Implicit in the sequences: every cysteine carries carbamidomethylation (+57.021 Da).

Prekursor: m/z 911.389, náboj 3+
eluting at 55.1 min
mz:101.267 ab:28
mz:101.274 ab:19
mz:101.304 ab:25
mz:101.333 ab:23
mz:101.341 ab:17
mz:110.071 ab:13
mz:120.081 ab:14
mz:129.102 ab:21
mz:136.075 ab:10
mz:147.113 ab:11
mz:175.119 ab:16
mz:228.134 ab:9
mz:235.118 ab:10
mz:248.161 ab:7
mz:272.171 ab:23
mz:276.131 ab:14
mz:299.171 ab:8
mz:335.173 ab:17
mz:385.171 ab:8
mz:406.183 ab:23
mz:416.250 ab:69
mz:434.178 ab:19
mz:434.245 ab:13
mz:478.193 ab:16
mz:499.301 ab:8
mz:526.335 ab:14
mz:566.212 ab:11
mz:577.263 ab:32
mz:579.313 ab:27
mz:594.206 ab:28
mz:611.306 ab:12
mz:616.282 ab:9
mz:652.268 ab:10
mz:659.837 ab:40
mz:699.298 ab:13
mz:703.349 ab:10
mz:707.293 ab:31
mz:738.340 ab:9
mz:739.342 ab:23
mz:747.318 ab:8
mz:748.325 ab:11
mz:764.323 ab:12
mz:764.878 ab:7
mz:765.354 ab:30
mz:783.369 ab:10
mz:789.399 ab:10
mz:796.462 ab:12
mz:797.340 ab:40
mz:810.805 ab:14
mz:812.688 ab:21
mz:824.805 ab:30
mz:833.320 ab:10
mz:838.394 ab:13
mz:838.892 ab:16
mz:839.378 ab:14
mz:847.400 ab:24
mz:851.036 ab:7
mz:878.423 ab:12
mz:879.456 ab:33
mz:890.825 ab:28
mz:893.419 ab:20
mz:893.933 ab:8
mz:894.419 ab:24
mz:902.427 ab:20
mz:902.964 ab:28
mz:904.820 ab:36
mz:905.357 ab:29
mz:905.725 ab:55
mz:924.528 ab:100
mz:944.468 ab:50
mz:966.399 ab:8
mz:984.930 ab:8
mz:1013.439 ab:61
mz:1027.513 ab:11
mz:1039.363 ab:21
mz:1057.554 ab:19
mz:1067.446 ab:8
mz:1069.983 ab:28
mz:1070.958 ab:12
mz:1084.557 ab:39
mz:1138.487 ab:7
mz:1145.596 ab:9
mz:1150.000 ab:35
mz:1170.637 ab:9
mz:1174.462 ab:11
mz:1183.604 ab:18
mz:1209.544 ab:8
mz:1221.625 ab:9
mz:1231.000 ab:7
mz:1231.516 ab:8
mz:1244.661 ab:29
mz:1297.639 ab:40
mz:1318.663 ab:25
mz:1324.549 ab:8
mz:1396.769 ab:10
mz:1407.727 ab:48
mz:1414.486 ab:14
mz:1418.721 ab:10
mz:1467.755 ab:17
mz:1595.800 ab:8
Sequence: [Gln->pyro-Glu]-QANHCIGCDQCSPHCPQSINIPR
Probability correct: 0.99
Modified residues: cyclisation to pyroglutamate on the N-terminus
Molecular formula: C109H170N38O37S4
Intensity explained: 41%
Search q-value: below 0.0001
Annotated peaks: 110.07 H immonium; 175.12 y1; 272.17 y2; 406.18 a4; 434.18 b4; 499.30 y4; 566.21 a5; 594.21 b5; 611.31 y10++; 659.84 y11++; 703.35 y12++; 707.29 b6; 764.32 b7; 783.37 y13++; 812.69 y20+++; 824.81 b14++; 838.39 y14-H2O++; 838.89 y14-NH3++; 847.40 y14++; 904.82 b15++; 905.73 precursor-NH3+++; 924.53 y8; 984.93 y16++; 1013.44 y17++; 1039.36 b9; 1069.98 y18++; 1084.56 y9; 1150.00 y19++; 1174.46 b20++; 1221.63 y10; 1231.00 b21++; 1318.66 y11; 1414.49 b12

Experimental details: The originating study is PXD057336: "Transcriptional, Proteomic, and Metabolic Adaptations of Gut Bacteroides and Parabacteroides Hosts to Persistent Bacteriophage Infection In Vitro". The peptides result from digestion with trypsin. Setup: Orbitrap Exploris 480, HCD.